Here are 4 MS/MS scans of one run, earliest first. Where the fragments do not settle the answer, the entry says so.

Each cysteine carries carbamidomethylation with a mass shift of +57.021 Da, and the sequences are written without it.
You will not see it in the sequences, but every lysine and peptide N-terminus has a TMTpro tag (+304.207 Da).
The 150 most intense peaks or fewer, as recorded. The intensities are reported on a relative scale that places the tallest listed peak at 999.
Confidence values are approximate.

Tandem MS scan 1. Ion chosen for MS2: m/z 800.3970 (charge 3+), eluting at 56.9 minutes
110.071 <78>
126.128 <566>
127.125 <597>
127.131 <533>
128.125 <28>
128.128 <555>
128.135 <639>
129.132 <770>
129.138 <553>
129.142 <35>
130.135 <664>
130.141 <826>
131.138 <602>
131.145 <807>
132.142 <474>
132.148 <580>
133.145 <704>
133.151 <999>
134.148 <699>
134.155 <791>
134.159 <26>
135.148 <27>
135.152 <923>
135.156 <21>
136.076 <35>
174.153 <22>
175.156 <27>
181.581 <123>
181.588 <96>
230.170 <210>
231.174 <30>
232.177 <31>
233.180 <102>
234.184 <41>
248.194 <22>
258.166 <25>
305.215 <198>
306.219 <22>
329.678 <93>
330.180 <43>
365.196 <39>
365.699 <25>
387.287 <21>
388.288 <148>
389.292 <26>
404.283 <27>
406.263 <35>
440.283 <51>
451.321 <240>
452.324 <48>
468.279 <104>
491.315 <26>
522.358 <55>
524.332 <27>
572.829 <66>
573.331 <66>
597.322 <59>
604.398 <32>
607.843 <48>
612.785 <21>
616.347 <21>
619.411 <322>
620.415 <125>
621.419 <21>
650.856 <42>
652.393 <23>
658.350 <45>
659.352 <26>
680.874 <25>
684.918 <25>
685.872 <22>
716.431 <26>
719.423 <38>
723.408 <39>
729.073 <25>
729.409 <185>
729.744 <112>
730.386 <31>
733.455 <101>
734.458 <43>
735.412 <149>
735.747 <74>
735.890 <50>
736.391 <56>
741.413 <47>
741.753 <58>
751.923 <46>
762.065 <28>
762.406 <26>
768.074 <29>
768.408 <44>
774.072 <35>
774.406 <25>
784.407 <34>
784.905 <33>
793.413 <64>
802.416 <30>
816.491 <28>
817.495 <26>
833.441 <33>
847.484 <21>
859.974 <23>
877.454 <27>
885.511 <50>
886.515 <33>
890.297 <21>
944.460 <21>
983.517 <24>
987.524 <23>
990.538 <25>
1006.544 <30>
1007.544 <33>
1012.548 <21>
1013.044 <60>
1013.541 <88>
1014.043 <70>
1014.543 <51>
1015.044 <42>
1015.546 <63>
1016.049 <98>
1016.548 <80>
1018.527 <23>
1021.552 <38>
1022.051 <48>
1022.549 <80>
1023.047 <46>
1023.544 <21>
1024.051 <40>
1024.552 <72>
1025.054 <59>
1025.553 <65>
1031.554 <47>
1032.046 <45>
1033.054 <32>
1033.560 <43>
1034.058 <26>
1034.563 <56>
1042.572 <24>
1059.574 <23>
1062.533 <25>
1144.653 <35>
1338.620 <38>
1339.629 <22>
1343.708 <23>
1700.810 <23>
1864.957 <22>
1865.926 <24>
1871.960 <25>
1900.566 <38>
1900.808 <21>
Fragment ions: tag reporter = 133.15 | tag reporter = 135.15 | tag reporter = 130.14 | tag reporter = 131.15 | tag reporter = 134.16 | tag reporter = 129.13 | tag reporter = 133.15 | tag reporter = 134.15 | tag reporter = 130.14 | tag reporter = 128.14 | tag reporter = 131.14 | tag reporter = 127.13 | tag reporter = 132.15 | tag reporter = 126.13 | tag reporter = 128.13 | tag reporter = 129.14 | tag reporter = 127.13 | tag reporter = 132.14 | y(3) = 619.41 | y(1) = 451.32 | whole tag = 305.22 | y(3)+i = 620.42 | b(1) = 468.28 | y(4) = 733.46 | b(4)^2+i = 573.33 | b(4)^2 = 572.83 | b(2) = 597.32 | y(2) = 522.36 | a(1) = 440.28 | y(1)+i = 452.32 | y(4)+i = 734.46 | b(6)-98^2 = 650.86 | b(4) = 1144.65 | tag reporter = 129.14 | immonium Y = 136.08 | tag reporter = 128.13 | y(5)-98 = 816.49 | tag reporter = 135.15 | tag reporter = 134.16 | y(5)-98+i = 817.50 | y(4)-17 = 716.43 | whole tag+i = 306.22 | tag reporter = 135.16 | b(5)^2 = 616.35 | y(3)+2i = 621.42
What it could be:
* YEKDSS[Phospho]ST[Phospho]NPAK (0.50)
* YEKDSS[Phospho]S[Phospho]TNPAK (0.35)
Localization is not certain.

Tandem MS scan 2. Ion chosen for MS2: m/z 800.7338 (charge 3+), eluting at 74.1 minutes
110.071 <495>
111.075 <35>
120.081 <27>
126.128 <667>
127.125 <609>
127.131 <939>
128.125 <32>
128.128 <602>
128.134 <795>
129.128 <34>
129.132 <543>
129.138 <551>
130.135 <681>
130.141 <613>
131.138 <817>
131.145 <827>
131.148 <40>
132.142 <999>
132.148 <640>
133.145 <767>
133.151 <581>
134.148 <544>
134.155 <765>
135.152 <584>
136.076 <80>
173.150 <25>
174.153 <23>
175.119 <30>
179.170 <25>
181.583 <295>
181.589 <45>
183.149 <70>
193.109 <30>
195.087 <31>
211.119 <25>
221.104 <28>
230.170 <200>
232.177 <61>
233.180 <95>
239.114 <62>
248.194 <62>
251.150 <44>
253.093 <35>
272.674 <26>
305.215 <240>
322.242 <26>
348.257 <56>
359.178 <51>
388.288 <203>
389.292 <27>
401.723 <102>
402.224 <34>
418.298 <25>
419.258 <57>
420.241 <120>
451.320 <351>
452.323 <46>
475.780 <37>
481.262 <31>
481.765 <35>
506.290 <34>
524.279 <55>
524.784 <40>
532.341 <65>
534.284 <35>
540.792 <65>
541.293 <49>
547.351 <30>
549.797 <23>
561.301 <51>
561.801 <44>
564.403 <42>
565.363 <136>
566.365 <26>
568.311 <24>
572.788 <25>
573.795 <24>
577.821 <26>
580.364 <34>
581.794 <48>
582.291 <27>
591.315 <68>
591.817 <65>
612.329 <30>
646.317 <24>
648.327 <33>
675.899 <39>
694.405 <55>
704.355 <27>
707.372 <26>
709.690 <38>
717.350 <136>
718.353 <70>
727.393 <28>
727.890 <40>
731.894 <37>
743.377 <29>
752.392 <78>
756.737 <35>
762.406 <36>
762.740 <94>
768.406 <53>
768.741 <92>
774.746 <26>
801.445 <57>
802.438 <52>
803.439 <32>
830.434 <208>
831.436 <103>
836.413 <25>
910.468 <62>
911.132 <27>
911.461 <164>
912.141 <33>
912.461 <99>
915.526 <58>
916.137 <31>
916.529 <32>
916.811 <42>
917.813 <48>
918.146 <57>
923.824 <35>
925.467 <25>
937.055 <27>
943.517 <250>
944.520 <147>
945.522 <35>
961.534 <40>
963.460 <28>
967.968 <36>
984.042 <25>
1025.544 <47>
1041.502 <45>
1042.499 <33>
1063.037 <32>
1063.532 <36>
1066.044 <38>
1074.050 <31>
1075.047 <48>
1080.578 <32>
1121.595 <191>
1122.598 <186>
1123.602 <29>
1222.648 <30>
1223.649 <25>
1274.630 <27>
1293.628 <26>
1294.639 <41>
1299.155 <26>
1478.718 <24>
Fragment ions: tag reporter = 132.14 | tag reporter = 127.13 | tag reporter = 131.15 | tag reporter = 131.14 | tag reporter = 128.13 | tag reporter = 133.15 | tag reporter = 134.16 | tag reporter = 130.14 | tag reporter = 126.13 | tag reporter = 132.15 | tag reporter = 130.14 | tag reporter = 127.13 | tag reporter = 128.13 | tag reporter = 135.15 | tag reporter = 133.15 | tag reporter = 129.14 | tag reporter = 134.15 | tag reporter = 129.13 | immonium H = 110.07 | y(1) = 451.32 | b(6)-98 = 943.52 | whole tag = 305.22 | b(5)-98 = 830.43 | y(7) = 1121.60 | y(7)+i = 1122.60 | y(5) = 911.46 | b(6)-98+i = 944.52 | y(2) = 565.36 | b(4)-98 = 717.35 | b(1) = 420.24 | b(5)-98+i = 831.44 | y(5)+i = 912.46 | b(4)-98+i = 718.35 | b(8)-98^2 = 591.32 | b(8)-98^2+i = 591.82 | b(7)-98^2 = 540.79 | y(3) = 694.41 | y(7)^2 = 561.30 | b(7)-98^2+i = 541.29 | y(1)+i = 452.32 | b(6) = 1041.50 | y(7)^2+i = 561.80 | y(10)-18^2 = 727.89 | tag reporter = 131.15 | b(6)-98+2i = 945.52 | b(2) = 534.28 | immonium H+i = 111.08 | tag reporter = 129.13 | a(2) = 506.29 | b(6)+i = 1042.50 | b(3) = 648.33 | tag reporter = 128.13 | b(7)-98 = 1080.58 | y(2)-18 = 547.35 | y(8) = 1222.65 | y(7)+2i = 1123.60 | y(2)+i = 566.37 | y(8)+i = 1223.65
What it could be:
* DNNS[Phospho]LLHTPIGCENK (0.99)

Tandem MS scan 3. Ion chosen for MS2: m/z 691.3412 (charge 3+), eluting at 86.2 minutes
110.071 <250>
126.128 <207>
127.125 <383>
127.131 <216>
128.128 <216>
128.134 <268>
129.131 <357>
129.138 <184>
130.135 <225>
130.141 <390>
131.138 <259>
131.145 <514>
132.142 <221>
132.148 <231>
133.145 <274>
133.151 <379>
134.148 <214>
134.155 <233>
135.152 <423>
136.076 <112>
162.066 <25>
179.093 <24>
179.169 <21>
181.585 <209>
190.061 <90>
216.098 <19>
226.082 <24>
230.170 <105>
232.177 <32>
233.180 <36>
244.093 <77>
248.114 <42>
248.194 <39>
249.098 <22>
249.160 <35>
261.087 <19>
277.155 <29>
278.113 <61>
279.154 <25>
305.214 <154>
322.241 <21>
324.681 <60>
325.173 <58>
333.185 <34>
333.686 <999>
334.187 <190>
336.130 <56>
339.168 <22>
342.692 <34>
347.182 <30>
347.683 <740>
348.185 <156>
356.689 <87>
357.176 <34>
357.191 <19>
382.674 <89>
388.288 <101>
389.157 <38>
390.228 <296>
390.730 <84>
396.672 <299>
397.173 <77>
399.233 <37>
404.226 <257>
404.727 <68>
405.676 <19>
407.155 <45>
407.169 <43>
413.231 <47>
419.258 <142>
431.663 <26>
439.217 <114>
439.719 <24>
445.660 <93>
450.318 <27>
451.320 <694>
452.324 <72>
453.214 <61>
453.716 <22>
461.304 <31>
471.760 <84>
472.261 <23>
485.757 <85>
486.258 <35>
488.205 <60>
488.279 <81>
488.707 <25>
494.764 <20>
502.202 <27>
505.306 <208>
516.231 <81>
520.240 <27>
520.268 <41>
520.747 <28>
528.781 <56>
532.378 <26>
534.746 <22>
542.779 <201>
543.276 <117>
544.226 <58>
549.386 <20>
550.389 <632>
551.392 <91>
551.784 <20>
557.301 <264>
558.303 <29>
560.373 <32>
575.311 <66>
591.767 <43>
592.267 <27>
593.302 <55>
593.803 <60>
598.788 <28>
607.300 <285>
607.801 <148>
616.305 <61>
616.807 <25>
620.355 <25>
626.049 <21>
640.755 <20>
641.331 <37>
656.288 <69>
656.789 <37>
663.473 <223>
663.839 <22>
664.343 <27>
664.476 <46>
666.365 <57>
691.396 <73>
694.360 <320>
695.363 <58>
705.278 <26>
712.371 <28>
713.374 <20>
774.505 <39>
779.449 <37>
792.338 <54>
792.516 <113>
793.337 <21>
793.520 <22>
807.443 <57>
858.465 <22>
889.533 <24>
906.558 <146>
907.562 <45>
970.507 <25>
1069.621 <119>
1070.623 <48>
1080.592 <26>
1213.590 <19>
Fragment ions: y(1) = 451.32 | y(2) = 550.39 | tag reporter = 131.15 | tag reporter = 135.15 | tag reporter = 130.14 | tag reporter = 127.13 | tag reporter = 133.15 | tag reporter = 129.13 | b(4)-98^2 = 396.67 | tag reporter = 133.15 | tag reporter = 128.13 | tag reporter = 131.14 | immonium H = 110.07 | tag reporter = 134.16 | tag reporter = 132.15 | tag reporter = 130.14 | y(3) = 663.47 | tag reporter = 132.14 | tag reporter = 128.13 | tag reporter = 127.13 | tag reporter = 134.15 | tag reporter = 126.13 | tag reporter = 129.14 | whole tag = 305.21 | y(5) = 906.56 | b(1) = 419.26 | y(6) = 1069.62 | y(4) = 792.52 | immonium Y = 136.08 | b(4)^2 = 445.66 | y(2)+i = 551.39 | b(2)-98 = 488.28 | b(4)-98^2+i = 397.17 | y(1)+i = 452.32 | b(8)-98^2 = 656.29 | b(5)-98^2 = 453.21 | b(4)-98 = 792.34 | y(6)+i = 1070.62 | y(3)+i = 664.48 | YNE internal = 407.16 | y(5)+i = 907.56 | b(7)-98^2 = 591.77 | y(4)-18 = 774.51 | b(8)-98^2+i = 656.79 | NEI internal = 357.18 | LYNE internal = 520.24 | b(5)^2 = 502.20 | b(7)-98^2+i = 592.27 | y(2)-18 = 532.38 | b(8)^2 = 705.28 | y(5)-17 = 889.53 | NEI-18 internal = 339.17 | b(6)-98^2 = 534.75 | b(5)-98^2+i = 453.72 | y(4)+i = 793.52 | b(4)-98+i = 793.34 | b(7)^2 = 640.76
What it could be:
* NS[Phospho]S[Phospho]HLYNEIVK (0.95)

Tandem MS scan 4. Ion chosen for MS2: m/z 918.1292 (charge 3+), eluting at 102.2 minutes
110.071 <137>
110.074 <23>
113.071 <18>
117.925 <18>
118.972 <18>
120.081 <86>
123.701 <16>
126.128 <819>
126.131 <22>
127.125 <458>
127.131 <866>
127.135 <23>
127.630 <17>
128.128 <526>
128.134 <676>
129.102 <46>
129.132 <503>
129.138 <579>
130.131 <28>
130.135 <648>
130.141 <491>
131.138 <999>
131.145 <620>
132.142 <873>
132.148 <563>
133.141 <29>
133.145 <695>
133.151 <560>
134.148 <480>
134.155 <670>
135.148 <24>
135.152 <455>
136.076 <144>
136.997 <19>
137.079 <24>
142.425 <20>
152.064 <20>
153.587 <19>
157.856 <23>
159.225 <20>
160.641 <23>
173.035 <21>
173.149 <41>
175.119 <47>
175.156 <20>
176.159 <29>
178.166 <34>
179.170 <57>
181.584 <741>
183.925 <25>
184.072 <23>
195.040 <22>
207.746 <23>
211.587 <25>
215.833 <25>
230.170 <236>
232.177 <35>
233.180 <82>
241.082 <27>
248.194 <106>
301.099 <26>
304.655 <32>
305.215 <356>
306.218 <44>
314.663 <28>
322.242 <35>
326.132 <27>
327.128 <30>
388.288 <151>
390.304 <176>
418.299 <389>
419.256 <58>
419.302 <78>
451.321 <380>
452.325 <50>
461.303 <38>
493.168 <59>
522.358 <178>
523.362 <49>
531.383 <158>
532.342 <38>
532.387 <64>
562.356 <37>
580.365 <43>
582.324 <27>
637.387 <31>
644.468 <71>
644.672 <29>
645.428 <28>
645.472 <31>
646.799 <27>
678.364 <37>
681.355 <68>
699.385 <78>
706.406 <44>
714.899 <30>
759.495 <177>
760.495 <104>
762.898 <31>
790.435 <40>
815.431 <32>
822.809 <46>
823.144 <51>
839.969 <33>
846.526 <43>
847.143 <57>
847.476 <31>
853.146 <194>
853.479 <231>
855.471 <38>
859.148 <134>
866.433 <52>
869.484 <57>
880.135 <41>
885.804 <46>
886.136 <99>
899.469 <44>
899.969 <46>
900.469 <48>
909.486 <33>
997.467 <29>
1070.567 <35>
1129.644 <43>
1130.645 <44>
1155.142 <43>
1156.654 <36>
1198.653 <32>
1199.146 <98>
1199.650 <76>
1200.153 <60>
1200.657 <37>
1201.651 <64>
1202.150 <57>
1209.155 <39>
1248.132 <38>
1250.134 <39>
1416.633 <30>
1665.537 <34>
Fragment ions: tag reporter = 131.14 | tag reporter = 132.14 | tag reporter = 127.13 | tag reporter = 126.13 | tag reporter = 133.15 | tag reporter = 128.13 | tag reporter = 134.16 | tag reporter = 130.14 | tag reporter = 131.15 | tag reporter = 129.14 | tag reporter = 132.15 | tag reporter = 133.15 | tag reporter = 128.13 | tag reporter = 129.13 | tag reporter = 130.14 | tag reporter = 134.15 | tag reporter = 127.13 | tag reporter = 135.15 | b(1) = 418.30 | y(1) = 451.32 | whole tag = 305.22 | y(2) = 522.36 | b(4) = 759.50 | a(1) = 390.30 | b(2) = 531.38 | b(4)+i = 760.50 | b(1)+i = 419.30 | b(3) = 644.47 | b(2)+i = 532.39 | y(5)-98 = 866.43 | y(1)+i = 452.33 | y(2)+i = 523.36 | y(4)-98 = 706.41 | whole tag+i = 306.22 | b(8)-98+i = 1130.65 | b(5) = 846.53 | b(8)-98 = 1129.64 | b(3)+i = 645.47 | y(3) = 637.39 | tag reporter = 133.14 | tag reporter = 130.13 | tag reporter = 135.15 | tag reporter = 127.14 | tag reporter = 126.13
What it could be:
* IILDSVS[Phospho]DKECS[Phospho]DAK (0.75)
* IILDS[Phospho]VSDKECS[Phospho]DAK (0.25)
Localization is not certain.

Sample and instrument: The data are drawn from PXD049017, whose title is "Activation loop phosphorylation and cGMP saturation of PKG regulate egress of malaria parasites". The sample derives from Plasmodium falciparum 3D7. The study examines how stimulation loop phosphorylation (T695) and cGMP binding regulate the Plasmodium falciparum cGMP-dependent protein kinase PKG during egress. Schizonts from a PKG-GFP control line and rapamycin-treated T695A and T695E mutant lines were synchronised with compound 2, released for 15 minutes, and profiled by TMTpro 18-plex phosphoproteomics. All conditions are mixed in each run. Digestion protease: trypsin. Recorded with HCD fragmentation (instrument: Orbitrap Eclipse).